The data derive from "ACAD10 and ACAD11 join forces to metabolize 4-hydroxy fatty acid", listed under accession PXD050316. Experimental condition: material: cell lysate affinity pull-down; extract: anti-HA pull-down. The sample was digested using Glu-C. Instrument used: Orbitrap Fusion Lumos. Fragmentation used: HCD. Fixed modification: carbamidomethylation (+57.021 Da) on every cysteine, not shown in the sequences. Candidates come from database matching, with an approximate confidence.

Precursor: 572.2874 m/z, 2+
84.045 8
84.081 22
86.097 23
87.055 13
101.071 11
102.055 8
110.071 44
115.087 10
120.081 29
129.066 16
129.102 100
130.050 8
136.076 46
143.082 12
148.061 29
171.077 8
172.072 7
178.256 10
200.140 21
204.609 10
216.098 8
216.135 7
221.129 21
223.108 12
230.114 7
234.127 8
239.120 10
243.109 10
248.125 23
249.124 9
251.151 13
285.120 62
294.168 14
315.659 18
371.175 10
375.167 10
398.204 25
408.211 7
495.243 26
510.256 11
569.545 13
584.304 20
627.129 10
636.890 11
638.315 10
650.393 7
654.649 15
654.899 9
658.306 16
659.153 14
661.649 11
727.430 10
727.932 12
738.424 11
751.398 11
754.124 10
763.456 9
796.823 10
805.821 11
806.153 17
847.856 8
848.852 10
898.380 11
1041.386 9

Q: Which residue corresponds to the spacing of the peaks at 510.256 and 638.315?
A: The gap comes to 128.059. The residue that fits is glutamine (Q), residue mass 128.059.

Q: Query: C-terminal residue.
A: Glutamate (E).

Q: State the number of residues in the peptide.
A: Peptide length = 10 residues.

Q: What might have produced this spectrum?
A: AASYIQSKFE
Conf.: secure, 99%

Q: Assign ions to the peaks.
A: 84.045 Imm-E-H2O | 84.081 Imm-K-NH3 | 86.097 Imm-L/I | 101.071 Imm-Q | 102.055 Imm-E | 115.087 a2+ | 120.081 Imm-F | 130.050 y1-H2O+ | 136.076 Imm-Y | 143.082 b2+ | 148.061 y1+ | 230.114 b3+ | 375.167 b4-H2O+ | 510.256 y4+ | 638.315 y5+ | 751.398 y6+

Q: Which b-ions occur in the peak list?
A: b2 and b3.

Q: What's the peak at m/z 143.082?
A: m/z 143.082: b2+, the first 2 residues (AA), charge 1+.